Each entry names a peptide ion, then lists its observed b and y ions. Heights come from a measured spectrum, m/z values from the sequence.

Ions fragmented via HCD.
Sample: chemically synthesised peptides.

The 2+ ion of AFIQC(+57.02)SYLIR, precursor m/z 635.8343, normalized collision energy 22
<pre>
'175.119': 0.17 <y1+>
'219.113': 0.52 <b2+>
'288.203': 0.11 <y2+>
'332.197': 0.27 <b3+>
'401.287': 0.11 <y3+>
'460.255': 0.11 <b4+>
'470.239': 0.33 <y7++>
'526.781': 1.00 <y8++>
'564.350': 0.09 <y4+>
'600.316': 0.14 <y9++>
'620.286': 0.07 <b5+>
'651.382': 0.24 <y5+>
'707.318': 0.02 <b6+>
'811.413': 0.73 <y6+>
'870.381': 0.04 <b7+>
'939.472': 0.86 <y7+>
'983.466': 0.07 <b8+>
'1052.556': 0.37 <y8+>
'1096.550': 0.07 <b9+>
</pre>

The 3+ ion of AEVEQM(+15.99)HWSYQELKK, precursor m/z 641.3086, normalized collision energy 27
<pre>
'147.113': 0.04 <y1+>
'201.087': 0.45 <b2+>
'275.208': 0.03 <y2+>
'300.155': 0.06 <b3+>
'388.292': 0.02 <y3+>
'404.732': 0.01 <y6++>
'429.198': 0.02 <b4+>
'517.334': 0.02 <y4+>
'541.287': 0.02 <y8++>
'557.257': 0.01 <b5+>
'609.817': 0.03 <y9++>
'645.393': 0.02 <y5+>
'683.335': 0.08 <y10++>
'747.364': 0.12 <y11++>
'767.817': 0.01 <b12++>
'808.456': 0.02 <y6+>
'811.885': 0.46 <y12++>
'841.351': 0.01 <b7+>
'861.419': 1.00 <y13++>
'895.488': 0.05 <y7+>
'925.941': 0.08 <y14++>
'1081.568': 0.03 <y8+>
'1218.627': 0.02 <y9+>
</pre>

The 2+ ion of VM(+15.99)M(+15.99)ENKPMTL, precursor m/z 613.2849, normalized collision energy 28
<pre>
'132.102': 0.16 <y1+>
'233.150': 0.59 <y2+>
'247.111': 0.51 <b2+>
'394.146': 0.10 <b3+>
'461.243': 0.37 <y4+>
'523.189': 0.08 <b4+>
'547.738': 0.15 <b9++>
'563.751': 0.43 <y9++>
'589.338': 0.16 <y5+>
'703.381': 0.22 <y6+>
'832.423': 0.29 <y7+>
'979.459': 1.00 <y8+>
'993.420': 0.19 <b8+>
</pre>

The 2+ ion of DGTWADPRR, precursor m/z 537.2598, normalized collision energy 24
<pre>
'175.119': 0.06 <y1+>
'274.103': 0.03 <b3+>
'307.672': 0.01 <y5++>
'400.712': 0.03 <y6++>
'428.273': 0.78 <y3+>
'451.236': 0.02 <y7++>
'460.183': 0.03 <b4+>
'479.746': 1.00 <y8++>
'531.220': 0.07 <b5+>
'543.300': 0.04 <y4+>
'614.337': 0.03 <y5+>
'646.247': 0.30 <b6+>
'800.416': 0.01 <y6+>
'899.401': 0.03 <b8+>
</pre>

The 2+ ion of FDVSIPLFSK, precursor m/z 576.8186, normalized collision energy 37
<pre>
'147.113': 0.10 <y1+>
'234.145': 0.17 <y2+>
'263.103': 0.59 <b2+>
'362.171': 0.06 <b3+>
'381.213': 0.40 <y3+>
'494.297': 0.07 <y4+>
'591.350': 1.00 <y5+>
'704.434': 0.08 <y6+>
'791.466': 0.17 <y7+>
'890.535': 0.10 <y8+>
'1005.562': 0.05 <y9+>
</pre>

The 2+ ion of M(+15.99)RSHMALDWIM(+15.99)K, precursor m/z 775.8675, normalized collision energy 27
<pre>
'147.113': 0.27 <y1+>
'294.148': 1.00 <y2+>
'479.715': 0.40 <b8++>
'572.755': 0.48 <b9++>
'593.312': 0.72 <y4+>
'629.297': 0.48 <b10++>
'702.815': 0.77 <b11++>
'958.423': 0.97 <b8+>
'1257.587': 0.47 <b10+>
</pre>

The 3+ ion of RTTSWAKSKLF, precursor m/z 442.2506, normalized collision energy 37
<pre>
'166.086': 1.00 <y1+>
'258.156': 0.05 <b2+>
'279.170': 0.11 <y2+>
'311.700': 0.03 <y5++>
'316.661': 0.02 <b5++>
'347.218': 0.05 <y6++>
'359.204': 0.20 <b3+>
'407.265': 0.10 <y3+>
'416.227': 0.06 <b7++>
'446.236': 0.88 <b4+>
'459.743': 0.14 <b8++>
'483.774': 0.02 <y8++>
'494.297': 0.17 <y4+>
'523.791': 0.14 <b9++>
'580.333': 0.06 <b10++>
'622.392': 0.18 <y5+>
'632.315': 0.46 <b5+>
'693.429': 0.11 <y6+>
'703.352': 0.45 <b6+>
'831.447': 0.28 <b7+>
'918.479': 0.09 <b8+>
</pre>

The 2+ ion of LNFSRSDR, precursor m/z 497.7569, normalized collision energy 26
<pre>
'175.119': 0.79 <y1+>
'228.134': 0.23 <b2+>
'375.203': 0.03 <b3+>
'377.178': 0.08 <y3+>
'384.193': 0.10 <y6++>
'441.215': 0.10 <y7++>
'767.379': 0.03 <y6+>
'820.395': 1.00 <b7+>
</pre>

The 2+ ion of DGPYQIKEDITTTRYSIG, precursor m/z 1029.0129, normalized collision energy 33
<pre>
'270.108': 0.30 <b3+>
'433.172': 0.11 <b4+>
'561.230': 0.31 <b5+>
'674.314': 0.17 <b6+>
'797.415': 0.14 <y7+>
'898.463': 0.33 <y8+>
'942.989': 0.14 <y16++>
'971.499': 0.34 <y17++>
'1011.547': 0.44 <y9+>
'1126.574': 0.45 <y10+>
'1255.616': 0.73 <y11+>
'1383.711': 1.00 <y12+>
'1496.796': 0.49 <y13+>
</pre>

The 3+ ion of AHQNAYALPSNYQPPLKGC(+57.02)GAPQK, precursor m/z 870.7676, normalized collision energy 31
<pre>
'147.113': 0.08 <y1+>
'209.103': 0.43 <b2+>
'275.171': 0.03 <y2+>
'337.162': 0.17 <b3+>
'372.224': 0.28 <y3+>
'423.219': 0.03 <y8++>
'435.217': 0.02 <b8++>
'451.205': 0.07 <b4+>
'522.242': 0.18 <b5+>
'528.287': 0.09 <y10++>
'576.813': 0.38 <y11++>
'685.305': 0.16 <b6+>
'717.335': 0.18 <y7+>
'756.342': 0.27 <b7+>
'845.430': 0.07 <y8+>
'869.426': 0.43 <b8+>
'871.438': 1.00 <y16++>
'927.980': 0.03 <y17++>
'963.499': 0.03 <y18++>
'1055.567': 0.21 <y10+>
'1152.619': 0.90 <y11+>
'1167.554': 0.05 <b11+>
'1330.617': 0.06 <b12+>
'1443.741': 0.04 <y13+>
'1458.676': 0.04 <b13+>
'1741.869': 0.06 <y16+>
</pre>

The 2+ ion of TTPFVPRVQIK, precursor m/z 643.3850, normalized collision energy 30
<pre>
'147.113': 0.04 <y1+>
'203.103': 0.07 <b2+>
'260.197': 0.02 <y2+>
'420.277': 0.01 <y7++>
'447.224': 0.01 <b4+>
'493.811': 0.01 <y8++>
'542.337': 1.00 <y9++>
'546.292': 0.01 <b5+>
'592.861': 0.03 <y10++>
'740.478': 0.19 <y6+>
'839.546': 0.06 <y7+>
'986.615': 0.05 <y8+>
'1026.573': 0.01 <b9+>
'1083.667': 0.21 <y9+>
'1139.657': 0.01 <b10+>
</pre>

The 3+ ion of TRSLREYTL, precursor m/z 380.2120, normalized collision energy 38
<pre>
'132.102': 0.72 <y1+>
'258.156': 0.12 <b2+>
'307.690': 1.00 <b5++>
'345.188': 0.15 <b3+>
'372.212': 0.64 <b6++>
'453.743': 0.16 <b7++>
'458.272': 0.19 <b4+>
</pre>